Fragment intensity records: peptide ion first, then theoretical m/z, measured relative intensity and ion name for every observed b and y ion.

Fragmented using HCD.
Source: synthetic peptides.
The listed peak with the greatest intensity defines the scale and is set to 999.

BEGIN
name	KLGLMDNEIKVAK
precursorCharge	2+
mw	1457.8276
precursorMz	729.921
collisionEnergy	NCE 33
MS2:
147.113: 441 "y1"
218.150: 999 "y2"
242.186: 352 "b2"
299.208: 206 "b3"
317.218: 617 "y3"
412.292: 176 "b4"
445.313: 411 "y4"
451.226: 29 "b8++"
524.279: 88 "y9++"
543.332: 88 "b5"
558.397: 206 "y5"
571.816: 29 "b10++"
580.821: 59 "y10++"
609.332: 264 "y11++"
621.350: 529 "b11++"
656.868: 382 "b12++"
658.359: 235 "b6"
665.874: 264 "y12++"
687.440: 59 "y6"
772.402: 118 "b7"
801.483: 235 "y7"
901.445: 558 "b8"
916.510: 352 "y8"
1014.529: 911 "b9"
1047.550: 500 "y9"
1142.624: 294 "b10"
1160.634: 118 "y10"
1217.656: 823 "y11"
1241.692: 235 "b11"
1312.729: 118 "b12"
1330.740: 352 "y12"
END

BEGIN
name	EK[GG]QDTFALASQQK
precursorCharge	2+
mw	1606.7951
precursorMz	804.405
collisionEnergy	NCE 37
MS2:
147.113: 180 "y1"
275.171: 380 "y2"
372.188: 300 "b2"
403.230: 190 "y3"
490.262: 999 "y4"
500.246: 220 "b3"
561.299: 889 "y5"
674.383: 569 "y6"
716.321: 30 "b5"
745.420: 539 "y7"
892.489: 340 "y8"
934.427: 50 "b7"
993.536: 300 "y9"
1108.563: 280 "y10"
1236.622: 140 "y11"
END

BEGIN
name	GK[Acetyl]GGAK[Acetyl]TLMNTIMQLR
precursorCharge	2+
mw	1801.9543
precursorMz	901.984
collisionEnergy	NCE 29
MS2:
175.119: 270 "y1"
228.134: 340 "b2"
285.156: 180 "b3"
288.203: 240 "y2"
413.214: 290 "b5"
416.262: 230 "y3"
547.302: 450 "y4"
583.320: 110 "b6"
660.386: 210 "y5"
684.367: 80 "b7"
761.434: 280 "y6"
875.477: 639 "y7"
1006.517: 719 "y8"
1119.601: 509 "y9"
1220.649: 999 "y10"
1390.755: 360 "y11"
1575.835: 330 "y14"
END

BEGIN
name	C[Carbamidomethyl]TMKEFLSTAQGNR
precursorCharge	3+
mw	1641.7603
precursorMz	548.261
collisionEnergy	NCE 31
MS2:
175.119: 100 "y1"
237.625: 50 "y4++"
262.086: 110 "b2"
273.143: 70 "y5++"
323.667: 20 "y6++"
346.183: 539 "y3"
393.126: 40 "b3"
399.170: 140 "b6++"
455.712: 120 "b7++"
474.242: 909 "y4"
499.228: 60 "b8++"
521.221: 40 "b4"
545.279: 889 "y5"
646.327: 589 "y6"
650.264: 150 "b5"
691.348: 20 "y12++"
733.359: 999 "y7"
797.332: 609 "b6"
846.443: 70 "y8"
910.416: 210 "b7"
997.448: 90 "b8"
1098.496: 20 "b9"
1122.554: 20 "y10"
END

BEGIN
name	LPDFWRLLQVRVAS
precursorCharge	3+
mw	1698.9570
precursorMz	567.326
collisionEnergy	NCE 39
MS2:
177.087: 30 "y2"
211.144: 30 "b2"
432.257: 40 "y4"
521.330: 40 "y9++"
531.325: 60 "y5"
614.370: 180 "y10++"
659.383: 110 "y6"
687.904: 809 "y11++"
745.417: 999 "y12++"
772.468: 70 "y7"
793.944: 599 "y13++"
885.552: 90 "y8"
END

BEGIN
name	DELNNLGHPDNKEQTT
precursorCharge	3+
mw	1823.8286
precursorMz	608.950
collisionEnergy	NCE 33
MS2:
120.066: 80 "y1"
221.113: 100 "y2"
245.077: 999 "b2"
349.172: 50 "y3"
358.161: 70 "b3"
466.720: 70 "y8++"
472.204: 10 "b4"
478.214: 20 "y4"
495.736: 10 "b9++"
535.249: 60 "y9++"
563.760: 110 "y10++"
586.247: 20 "b5"
606.309: 30 "y5"
620.302: 90 "y11++"
677.323: 150 "y12++"
699.331: 10 "b6"
720.352: 60 "y6"
734.345: 310 "y13++"
790.887: 200 "y14++"
835.379: 20 "y7"
932.432: 330 "y8"
990.464: 20 "b9"
1069.491: 30 "y9"
1126.512: 60 "y10"
END